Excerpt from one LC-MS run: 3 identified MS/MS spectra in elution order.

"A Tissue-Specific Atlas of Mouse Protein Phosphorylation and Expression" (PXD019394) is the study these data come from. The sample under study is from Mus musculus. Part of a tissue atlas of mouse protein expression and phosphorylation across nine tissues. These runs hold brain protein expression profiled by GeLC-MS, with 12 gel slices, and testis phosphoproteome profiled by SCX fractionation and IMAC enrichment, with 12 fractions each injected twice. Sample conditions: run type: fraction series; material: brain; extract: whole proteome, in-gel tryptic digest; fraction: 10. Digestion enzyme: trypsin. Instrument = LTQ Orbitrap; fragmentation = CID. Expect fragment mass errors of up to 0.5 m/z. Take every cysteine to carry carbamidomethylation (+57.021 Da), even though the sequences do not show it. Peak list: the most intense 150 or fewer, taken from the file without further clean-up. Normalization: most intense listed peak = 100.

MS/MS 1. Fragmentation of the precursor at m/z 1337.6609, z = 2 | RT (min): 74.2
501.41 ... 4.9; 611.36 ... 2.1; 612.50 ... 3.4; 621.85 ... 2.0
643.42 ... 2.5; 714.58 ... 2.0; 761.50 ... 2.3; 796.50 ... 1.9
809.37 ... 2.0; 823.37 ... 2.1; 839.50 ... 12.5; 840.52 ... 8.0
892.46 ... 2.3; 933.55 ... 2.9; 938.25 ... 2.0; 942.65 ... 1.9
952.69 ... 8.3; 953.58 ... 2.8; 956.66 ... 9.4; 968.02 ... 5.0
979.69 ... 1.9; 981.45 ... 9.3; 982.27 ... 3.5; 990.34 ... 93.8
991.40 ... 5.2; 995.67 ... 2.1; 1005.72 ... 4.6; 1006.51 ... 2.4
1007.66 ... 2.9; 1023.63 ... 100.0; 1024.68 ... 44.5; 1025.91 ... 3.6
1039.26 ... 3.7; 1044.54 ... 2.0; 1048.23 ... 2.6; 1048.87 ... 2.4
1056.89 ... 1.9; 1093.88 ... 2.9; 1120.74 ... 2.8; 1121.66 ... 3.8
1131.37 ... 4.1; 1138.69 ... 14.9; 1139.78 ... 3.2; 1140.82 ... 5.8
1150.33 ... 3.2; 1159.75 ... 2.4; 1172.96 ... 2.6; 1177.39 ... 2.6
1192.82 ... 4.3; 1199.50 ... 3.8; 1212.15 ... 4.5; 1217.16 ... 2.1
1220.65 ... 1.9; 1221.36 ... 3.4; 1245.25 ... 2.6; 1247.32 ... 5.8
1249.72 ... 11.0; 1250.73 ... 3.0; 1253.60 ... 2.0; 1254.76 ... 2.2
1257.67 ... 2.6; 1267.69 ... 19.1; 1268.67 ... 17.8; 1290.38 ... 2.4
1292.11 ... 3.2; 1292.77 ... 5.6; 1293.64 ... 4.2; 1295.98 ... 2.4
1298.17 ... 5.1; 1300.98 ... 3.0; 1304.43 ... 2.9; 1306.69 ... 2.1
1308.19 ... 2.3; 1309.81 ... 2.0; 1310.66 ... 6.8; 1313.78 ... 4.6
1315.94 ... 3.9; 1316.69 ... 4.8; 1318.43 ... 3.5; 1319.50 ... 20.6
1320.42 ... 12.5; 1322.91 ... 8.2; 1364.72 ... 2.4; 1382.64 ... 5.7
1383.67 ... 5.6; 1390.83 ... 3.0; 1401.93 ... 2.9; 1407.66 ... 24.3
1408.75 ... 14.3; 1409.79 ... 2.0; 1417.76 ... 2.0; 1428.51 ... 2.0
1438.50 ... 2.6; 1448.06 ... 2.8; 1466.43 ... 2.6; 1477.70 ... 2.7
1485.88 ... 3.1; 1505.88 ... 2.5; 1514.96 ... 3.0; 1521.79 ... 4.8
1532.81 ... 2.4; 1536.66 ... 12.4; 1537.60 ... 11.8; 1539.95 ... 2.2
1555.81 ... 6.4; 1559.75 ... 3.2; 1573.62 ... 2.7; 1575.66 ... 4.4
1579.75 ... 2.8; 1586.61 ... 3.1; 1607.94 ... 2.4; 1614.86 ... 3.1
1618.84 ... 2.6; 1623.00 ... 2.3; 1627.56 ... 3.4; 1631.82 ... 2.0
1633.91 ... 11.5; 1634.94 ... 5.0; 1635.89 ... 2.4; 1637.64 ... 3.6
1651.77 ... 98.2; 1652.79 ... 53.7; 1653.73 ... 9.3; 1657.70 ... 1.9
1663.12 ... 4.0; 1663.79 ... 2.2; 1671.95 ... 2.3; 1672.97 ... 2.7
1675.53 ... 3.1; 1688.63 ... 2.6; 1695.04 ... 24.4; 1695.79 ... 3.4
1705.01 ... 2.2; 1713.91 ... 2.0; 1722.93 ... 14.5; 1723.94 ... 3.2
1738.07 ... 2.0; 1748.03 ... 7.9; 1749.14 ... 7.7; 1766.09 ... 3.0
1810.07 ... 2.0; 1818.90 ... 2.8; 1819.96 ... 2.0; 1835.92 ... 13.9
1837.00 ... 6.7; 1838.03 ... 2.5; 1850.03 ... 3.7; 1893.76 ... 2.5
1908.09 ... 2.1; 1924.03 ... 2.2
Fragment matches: [(501.41, "y5+"), (611.36, "y6-H2O+"), (809.37, "b7+"), (839.50, "y8+"), (840.52, "y8+ isotope"), (892.46, "b8-H2O+"), (952.69, "y9+"), (953.58, "y9+ isotope"), (990.34, "y18++"), (1023.63, "y10+ or b9+"), (1121.66, "y11-NH3+"), (1138.69, "y11+"), (1139.78, "y11+ isotope"), (1249.72, "y12-H2O+"), (1267.69, "y12+"), (1268.67, "y12+ isotope"), (1292.77, "b11+"), (1293.64, "b11+ isotope"), (1364.72, "y13-H2O+"), (1382.64, "y13+"), (1383.67, "y13+ isotope"), (1390.83, "b12-NH3+"), (1407.66, "b12+"), (1408.75, "b12+ isotope"), (1521.79, "y14-NH3+"), (1536.66, "b13+"), (1537.60, "b13+ isotope"), (1633.91, "b14-H2O+ or y15-H2O+"), (1651.77, "y15+ or b14+"), (1722.93, "b15+"), (1723.94, "b15+ isotope"), (1818.90, "b16-NH3+"), (1819.96, "b16-NH3+ isotope"), (1835.92, "b16+"), (1837.00, "b16+ isotope")]
Peptide candidates:
  SFSMQDLTLIRDEDALPLQGPDGR 99%

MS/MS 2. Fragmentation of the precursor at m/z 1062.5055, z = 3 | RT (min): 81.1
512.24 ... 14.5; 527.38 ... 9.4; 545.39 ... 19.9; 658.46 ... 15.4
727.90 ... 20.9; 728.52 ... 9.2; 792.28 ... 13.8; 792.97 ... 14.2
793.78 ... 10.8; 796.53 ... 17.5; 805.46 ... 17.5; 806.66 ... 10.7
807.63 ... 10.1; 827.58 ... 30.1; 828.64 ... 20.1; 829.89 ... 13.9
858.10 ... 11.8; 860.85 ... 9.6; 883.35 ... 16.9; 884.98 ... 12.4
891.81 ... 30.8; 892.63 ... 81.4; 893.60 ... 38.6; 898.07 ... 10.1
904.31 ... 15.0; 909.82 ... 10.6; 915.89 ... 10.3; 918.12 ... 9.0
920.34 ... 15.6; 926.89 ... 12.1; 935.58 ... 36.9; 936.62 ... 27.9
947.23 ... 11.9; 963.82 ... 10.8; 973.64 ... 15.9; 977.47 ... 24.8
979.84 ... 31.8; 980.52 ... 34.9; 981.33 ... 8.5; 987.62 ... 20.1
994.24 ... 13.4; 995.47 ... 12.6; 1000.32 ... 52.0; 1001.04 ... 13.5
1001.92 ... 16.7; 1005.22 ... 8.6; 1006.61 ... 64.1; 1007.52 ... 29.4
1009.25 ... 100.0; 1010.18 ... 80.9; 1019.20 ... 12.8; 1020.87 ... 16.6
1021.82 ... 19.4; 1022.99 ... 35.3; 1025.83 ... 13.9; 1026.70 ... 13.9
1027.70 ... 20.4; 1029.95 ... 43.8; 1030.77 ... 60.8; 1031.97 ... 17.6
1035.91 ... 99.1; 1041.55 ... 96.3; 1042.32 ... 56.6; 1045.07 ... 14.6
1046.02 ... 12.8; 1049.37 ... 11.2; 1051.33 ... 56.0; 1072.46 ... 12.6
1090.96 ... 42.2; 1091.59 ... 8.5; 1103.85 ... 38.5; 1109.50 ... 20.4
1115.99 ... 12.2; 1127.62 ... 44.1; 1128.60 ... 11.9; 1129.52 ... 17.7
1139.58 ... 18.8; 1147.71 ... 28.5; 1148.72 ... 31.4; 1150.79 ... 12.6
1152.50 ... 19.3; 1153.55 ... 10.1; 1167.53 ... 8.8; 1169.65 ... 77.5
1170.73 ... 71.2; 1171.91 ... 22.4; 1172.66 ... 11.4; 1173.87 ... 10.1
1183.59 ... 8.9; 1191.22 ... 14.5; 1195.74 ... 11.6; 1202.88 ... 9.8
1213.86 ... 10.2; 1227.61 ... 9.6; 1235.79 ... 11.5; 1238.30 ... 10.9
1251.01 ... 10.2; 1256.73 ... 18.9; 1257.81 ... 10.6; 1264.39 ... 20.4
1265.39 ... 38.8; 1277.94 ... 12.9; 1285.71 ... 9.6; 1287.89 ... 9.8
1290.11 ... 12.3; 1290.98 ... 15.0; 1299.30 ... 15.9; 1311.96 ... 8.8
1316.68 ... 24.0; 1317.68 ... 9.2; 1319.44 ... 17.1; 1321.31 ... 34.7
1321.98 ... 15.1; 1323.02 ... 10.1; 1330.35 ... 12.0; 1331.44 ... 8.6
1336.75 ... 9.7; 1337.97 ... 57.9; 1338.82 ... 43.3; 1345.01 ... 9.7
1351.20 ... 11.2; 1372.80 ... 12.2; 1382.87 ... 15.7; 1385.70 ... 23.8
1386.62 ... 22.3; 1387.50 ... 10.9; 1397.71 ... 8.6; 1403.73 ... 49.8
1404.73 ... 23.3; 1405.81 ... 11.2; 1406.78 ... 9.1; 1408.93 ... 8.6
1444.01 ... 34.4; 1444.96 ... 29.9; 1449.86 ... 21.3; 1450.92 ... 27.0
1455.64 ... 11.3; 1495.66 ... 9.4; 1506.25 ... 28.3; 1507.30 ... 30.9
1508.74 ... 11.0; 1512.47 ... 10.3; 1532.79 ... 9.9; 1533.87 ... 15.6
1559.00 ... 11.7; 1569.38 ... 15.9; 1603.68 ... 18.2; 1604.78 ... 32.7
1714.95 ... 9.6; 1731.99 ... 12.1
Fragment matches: [(512.24, "b5+"), (527.38, "y4-H2O+"), (545.39, "y4+"), (658.46, "y5+"), (727.90, "b13++"), (796.53, "b7+"), (805.46, "y6+"), (806.66, "y6+ isotope"), (827.58, "b15++"), (892.63, "y7+"), (893.60, "y7+ isotope"), (935.58, "b17++"), (980.52, "b9+"), (981.33, "b9+ isotope"), (1006.61, "y8+"), (1007.52, "y8+ isotope"), (1009.25, "b18++"), (1029.95, "y17++"), (1090.96, "b19++"), (1103.85, "y18++"), (1127.62, "b10+"), (1128.60, "b10+ isotope"), (1147.71, "b20++"), (1169.65, "y9+"), (1170.73, "y9+ isotope"), (1191.22, "b21++"), (1195.74, "y20++"), (1316.68, "y10+"), (1317.68, "y10+ isotope"), (1321.31, "b23++"), (1337.97, "y22++"), (1385.70, "b24++ or y11-H2O+"), (1403.73, "y11+"), (1404.73, "y11+ isotope"), (1444.01, "y24++"), (1449.86, "b25++"), (1506.25, "b26++"), (1532.79, "y12+"), (1731.99, "y14+")]
Peptide candidates:
  GNKPDFHLAM[Oxidation]PTEQAESFYNSFLEQLR 99%

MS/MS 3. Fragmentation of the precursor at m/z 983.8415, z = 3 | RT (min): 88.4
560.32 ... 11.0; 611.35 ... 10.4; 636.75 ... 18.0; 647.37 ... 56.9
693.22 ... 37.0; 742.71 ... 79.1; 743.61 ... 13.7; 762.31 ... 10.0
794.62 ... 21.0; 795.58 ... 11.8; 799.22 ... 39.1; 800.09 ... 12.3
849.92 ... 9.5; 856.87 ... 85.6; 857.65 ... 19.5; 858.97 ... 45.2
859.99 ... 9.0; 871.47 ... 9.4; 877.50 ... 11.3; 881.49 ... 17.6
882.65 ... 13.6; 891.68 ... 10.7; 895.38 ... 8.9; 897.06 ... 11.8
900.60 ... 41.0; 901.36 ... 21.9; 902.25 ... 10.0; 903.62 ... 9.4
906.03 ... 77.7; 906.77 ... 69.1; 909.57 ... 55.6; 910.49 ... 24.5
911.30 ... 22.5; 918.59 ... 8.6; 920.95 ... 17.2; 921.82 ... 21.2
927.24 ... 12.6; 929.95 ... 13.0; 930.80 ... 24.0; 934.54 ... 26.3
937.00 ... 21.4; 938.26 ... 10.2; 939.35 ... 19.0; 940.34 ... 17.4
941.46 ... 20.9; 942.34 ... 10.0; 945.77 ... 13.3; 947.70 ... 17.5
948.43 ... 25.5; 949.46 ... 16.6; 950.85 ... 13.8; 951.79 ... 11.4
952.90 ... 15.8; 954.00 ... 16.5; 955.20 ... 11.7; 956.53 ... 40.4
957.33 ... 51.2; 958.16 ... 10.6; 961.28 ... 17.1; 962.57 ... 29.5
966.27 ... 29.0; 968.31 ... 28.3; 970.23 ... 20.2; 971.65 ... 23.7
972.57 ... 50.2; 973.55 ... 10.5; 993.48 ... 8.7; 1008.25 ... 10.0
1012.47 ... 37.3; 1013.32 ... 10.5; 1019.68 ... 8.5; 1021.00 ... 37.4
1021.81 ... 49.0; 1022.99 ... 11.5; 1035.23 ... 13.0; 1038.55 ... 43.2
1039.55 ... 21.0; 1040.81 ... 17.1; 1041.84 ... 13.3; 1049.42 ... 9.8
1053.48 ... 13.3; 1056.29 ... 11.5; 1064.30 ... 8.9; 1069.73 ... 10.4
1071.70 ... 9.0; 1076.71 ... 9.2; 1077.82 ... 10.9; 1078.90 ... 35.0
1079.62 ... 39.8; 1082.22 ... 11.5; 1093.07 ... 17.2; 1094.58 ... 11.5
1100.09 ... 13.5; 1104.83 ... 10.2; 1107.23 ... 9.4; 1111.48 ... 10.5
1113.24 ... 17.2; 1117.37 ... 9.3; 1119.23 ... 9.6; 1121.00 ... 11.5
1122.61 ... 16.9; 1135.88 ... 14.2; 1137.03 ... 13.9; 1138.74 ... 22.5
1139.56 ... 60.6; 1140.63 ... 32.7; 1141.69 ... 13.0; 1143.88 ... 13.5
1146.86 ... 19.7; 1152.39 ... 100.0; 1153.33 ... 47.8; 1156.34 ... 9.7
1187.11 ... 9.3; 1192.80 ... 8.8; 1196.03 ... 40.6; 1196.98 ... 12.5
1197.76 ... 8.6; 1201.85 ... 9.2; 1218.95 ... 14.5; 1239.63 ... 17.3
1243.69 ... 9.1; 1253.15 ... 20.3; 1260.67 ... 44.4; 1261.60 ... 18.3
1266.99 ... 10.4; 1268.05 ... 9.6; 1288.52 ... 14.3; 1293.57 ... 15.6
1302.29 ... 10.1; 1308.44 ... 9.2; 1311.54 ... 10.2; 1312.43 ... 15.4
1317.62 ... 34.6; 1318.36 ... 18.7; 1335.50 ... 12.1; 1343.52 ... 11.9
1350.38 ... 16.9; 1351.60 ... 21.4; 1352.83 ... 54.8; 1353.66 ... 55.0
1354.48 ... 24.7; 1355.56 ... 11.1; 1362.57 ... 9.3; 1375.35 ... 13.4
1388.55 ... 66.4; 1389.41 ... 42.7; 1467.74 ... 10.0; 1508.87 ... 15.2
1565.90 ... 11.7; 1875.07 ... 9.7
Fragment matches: [(560.32, "y5+"), (647.37, "y6+"), (693.22, "b12++"), (742.71, "b13++"), (799.22, "b14++"), (856.87, "b15++"), (900.60, "y24+++"), (906.03, "b16++"), (909.57, "y8+"), (910.49, "y8+ isotope"), (938.26, "y17++"), (956.53, "b17++"), (1021.00, "b18++"), (1038.55, "y9+"), (1039.55, "y9+ isotope"), (1056.29, "y19++"), (1078.90, "b19++"), (1139.56, "y10+"), (1140.63, "y10+ isotope"), (1152.39, "b20++"), (1196.03, "b21++"), (1317.62, "b23++"), (1350.38, "y24++"), (1352.83, "b24++"), (1353.66, "y12+"), (1354.48, "y12+ isotope"), (1388.55, "b25++"), (1875.07, "y17+")]
Peptide candidates:
  LHFEALQHVPVLVLDVTEDFSENAAR 99%